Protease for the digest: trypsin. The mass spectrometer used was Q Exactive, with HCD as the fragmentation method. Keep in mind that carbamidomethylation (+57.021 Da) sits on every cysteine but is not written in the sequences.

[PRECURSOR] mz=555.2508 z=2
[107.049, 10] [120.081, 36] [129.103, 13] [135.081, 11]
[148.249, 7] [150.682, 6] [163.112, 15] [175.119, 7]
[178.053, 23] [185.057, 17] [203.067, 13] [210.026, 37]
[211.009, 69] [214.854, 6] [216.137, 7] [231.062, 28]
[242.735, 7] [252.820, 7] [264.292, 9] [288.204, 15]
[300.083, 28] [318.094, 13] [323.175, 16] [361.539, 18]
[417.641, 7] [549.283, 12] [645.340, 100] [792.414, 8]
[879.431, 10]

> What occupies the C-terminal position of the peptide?
Arginine, written R.

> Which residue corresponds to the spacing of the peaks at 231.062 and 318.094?
Here the gap is 87.032, a match for serine (S) with its residue mass of 87.032.

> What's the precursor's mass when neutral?
Result 1108.487 Da; calc: (m/z − 1.00728) × 2.

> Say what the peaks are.
y1 +R 175.119, y2 +I 288.204, y5 +PME 645.340, y5^2+ 323.175, y6 +F 792.414, y7 +S 879.431, b2 +DD 231.062, b3 +S 318.094, b3-18 300.083, a2 203.067, immonium F 120.081

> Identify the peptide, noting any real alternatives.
{"DDSFPMEIR": "near certain, 99%"}

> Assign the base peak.
The peak at m/z 645.340 belongs to y5, i.e. the last 5 residues (PMEIR), charge 1+.

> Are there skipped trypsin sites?
Zero.

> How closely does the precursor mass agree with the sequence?
By calculation the m/z is 555.2502, which means an error of +1.0 ppm.

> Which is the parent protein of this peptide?
Signal transducer and activator of transcription 1-alpha/beta (STAT1, P42224), residues 23 to 31.